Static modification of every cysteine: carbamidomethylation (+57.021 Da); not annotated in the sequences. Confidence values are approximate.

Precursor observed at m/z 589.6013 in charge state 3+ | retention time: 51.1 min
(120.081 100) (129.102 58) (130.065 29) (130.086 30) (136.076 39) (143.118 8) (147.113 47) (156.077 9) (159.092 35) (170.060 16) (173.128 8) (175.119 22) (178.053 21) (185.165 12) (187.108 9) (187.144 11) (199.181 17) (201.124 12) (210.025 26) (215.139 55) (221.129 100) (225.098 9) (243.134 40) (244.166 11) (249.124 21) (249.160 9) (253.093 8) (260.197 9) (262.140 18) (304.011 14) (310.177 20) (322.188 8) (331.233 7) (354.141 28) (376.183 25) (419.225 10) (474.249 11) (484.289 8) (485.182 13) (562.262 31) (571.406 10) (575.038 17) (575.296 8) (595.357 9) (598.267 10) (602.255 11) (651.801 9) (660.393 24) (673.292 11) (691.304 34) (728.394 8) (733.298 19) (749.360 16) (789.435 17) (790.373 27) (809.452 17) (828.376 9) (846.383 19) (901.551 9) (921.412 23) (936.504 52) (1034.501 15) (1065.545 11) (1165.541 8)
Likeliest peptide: TFTDHMLMVEWNDK (prob. 99%)
Calculated monoisotopic mass: 1765.7804 Da; Precursor mass error: +1.0 ppm; Intensity explained: 52%; Protein match: Branched-chain-amino-acid aminotransferase, mitochondrial (BCAT2, O15382); Position in protein: 60-73; Species: Homo sapiens; Observed mass: 1765.782 Da
Ions assigned: 120.081 imm F, 129.102 y1-H2O, 130.086 y1-NH3, 147.113 y1, 159.092 imm W, 221.129 a2, 225.098 internal-DH-CO, 249.124 b2, 253.093 internal-DH, 262.140 y2, 354.141 internal-TDH, 376.183 y3, 485.182 internal-TDHM, 562.262 y4, 602.255 b5, 651.801 y10(2+), 673.292 y5-H2O, 691.304 y5, 733.298 b6, 790.373 y6, 828.376 b7-H2O, 846.383 b7, 921.412 y7, 1034.501 y8, 1165.541 y9
Apparently also in the isolation window: LEFESLEALK/2 at m/z 589.82, with 243.134 b2, 260.197 y2, 331.233 y3, 660.393 y6, 789.435 y7, 936.504 y8, 1065.545 y9

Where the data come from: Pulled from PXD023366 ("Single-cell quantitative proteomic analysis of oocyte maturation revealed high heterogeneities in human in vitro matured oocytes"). Species sampled: Homo sapiens. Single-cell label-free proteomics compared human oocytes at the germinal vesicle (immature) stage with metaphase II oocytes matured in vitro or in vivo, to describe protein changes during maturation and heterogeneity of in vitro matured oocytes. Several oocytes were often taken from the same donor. Experimental condition: material: oocyte (single cell); time: germinal vesicle stage; treatment: none (immature). Enzyme: trypsin. Fragment spectra were generated by HCD and measured on Q Exactive HF.